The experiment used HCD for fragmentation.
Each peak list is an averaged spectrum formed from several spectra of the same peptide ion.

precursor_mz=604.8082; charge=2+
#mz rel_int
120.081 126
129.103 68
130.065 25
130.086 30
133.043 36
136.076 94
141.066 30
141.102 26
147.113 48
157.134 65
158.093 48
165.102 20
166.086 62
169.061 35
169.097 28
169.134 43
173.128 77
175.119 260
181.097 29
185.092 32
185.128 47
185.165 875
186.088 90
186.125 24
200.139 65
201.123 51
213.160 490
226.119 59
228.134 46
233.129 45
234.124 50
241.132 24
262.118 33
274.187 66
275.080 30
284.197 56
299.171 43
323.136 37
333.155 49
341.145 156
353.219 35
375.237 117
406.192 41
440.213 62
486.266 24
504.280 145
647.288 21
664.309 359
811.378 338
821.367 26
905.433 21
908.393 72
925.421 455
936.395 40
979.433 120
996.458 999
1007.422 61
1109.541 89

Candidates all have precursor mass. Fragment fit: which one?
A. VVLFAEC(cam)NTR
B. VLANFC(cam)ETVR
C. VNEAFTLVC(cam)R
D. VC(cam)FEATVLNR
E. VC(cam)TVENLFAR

B, sequence VLANFC(cam)ETVR. b and y ion matches: 2 for A, 12 for B, 2 for C, 2 for D and 2 for E.

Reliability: 0.99
Marked peaks: 175.119 is y1; 274.187 is y2; 375.237 is y3; 504.280 is y4; 664.309 is y5; 811.378 is y6; 406.192 is y6++; 925.421 is y7; 996.458 is y8; 1109.541 is y9; 213.160 is b2; 284.197 is b3; 158.093 is y1-NH3; 486.266 is y4-H2O; 647.288 is y5-NH3; 908.393 is y7-NH3; 979.433 is y8-NH3; 185.165 is a2; 157.134 is int LA-CO; 173.128 is int TV-CO; 185.128 is int LA; 186.088 is int AN; 201.123 is int TV; 234.124 is int NF-CO; 262.118 is int NF; 299.171 is int LAN; 333.155 is int ANF; 120.081 is F immonium; 133.043 is C(cam) immonium